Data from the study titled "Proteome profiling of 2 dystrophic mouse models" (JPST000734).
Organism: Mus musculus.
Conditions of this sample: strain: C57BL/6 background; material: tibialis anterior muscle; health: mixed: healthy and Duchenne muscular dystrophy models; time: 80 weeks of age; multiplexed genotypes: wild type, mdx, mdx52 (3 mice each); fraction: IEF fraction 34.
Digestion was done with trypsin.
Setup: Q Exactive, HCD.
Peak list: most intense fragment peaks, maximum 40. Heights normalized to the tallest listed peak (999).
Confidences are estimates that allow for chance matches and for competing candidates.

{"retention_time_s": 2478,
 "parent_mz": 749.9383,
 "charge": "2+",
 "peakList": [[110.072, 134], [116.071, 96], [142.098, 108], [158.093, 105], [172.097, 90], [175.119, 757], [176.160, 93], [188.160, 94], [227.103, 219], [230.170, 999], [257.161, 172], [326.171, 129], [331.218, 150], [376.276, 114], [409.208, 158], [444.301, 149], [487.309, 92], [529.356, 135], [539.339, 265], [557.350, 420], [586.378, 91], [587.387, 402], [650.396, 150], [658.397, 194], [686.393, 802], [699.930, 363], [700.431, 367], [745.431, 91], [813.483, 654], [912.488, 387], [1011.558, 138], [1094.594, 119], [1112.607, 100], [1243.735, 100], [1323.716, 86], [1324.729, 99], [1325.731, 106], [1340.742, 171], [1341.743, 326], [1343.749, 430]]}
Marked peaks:
m/z 230.17: cleaved tag
m/z 686.39: b3
m/z 175.12: y1
m/z 813.48: y7
m/z 557.35: b2
m/z 587.39: y5
m/z 912.49: b5
m/z 539.34: b2-H2O
m/z 227.10: int EP
m/z 658.40: a3
m/z 257.16: y2-NH3
m/z 1011.56: b6
m/z 529.36: a2
m/z 326.17: int PEV
m/z 1094.59: b7-H2O
m/z 158.09: y1-NH3
m/z 1112.61: b7
Ranking:
1. (tmt)-VK(succ)EPEVTIVR: 90%
PTMs: a TMT 6/10/11-plex tag on the N-terminus and succinylation on K2
Mass error: +1.0 ppm
Share of listed intensity explained: 62%
Cleavages seen: 6 of 9
From protein: Obscurin (Obscn, A2AAJ9)
Species: Mus musculus
Observed mass: 1497.862 Da